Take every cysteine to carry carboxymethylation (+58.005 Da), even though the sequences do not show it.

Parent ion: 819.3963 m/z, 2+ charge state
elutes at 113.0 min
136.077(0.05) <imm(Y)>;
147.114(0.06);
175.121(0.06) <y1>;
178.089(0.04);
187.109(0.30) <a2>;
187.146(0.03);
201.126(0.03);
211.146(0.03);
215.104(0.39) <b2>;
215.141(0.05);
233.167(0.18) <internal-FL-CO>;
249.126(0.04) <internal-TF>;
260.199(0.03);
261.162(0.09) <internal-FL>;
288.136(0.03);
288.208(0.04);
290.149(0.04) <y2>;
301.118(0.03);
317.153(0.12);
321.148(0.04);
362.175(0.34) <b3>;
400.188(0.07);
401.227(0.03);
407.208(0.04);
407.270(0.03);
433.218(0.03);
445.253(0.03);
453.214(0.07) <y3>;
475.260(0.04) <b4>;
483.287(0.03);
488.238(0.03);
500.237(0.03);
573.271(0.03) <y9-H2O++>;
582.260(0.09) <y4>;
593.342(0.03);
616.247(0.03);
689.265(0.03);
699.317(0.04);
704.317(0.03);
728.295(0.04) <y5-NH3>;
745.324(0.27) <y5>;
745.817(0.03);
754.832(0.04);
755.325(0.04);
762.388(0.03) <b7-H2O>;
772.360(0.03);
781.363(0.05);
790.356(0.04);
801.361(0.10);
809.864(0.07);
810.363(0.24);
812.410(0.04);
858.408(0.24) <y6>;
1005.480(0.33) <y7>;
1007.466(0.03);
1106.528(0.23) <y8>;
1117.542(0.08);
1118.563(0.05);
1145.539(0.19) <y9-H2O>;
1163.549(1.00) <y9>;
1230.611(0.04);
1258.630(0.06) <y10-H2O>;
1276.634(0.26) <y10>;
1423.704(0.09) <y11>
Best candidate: DVFLGTFLYEYS[Formyl]R [probable]
PTMs: formylation on S12 | Theoretical neutral mass: 1636.7773 Da | Error: +0.4 ppm | Share of listed intensity explained: 70%

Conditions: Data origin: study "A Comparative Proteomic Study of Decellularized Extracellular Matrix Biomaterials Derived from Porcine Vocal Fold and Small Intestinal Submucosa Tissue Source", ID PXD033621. The analysed material came from Sus scrofa. The digest was prepared with trypsin. The mass spectrometer was Orbitrap Fusion.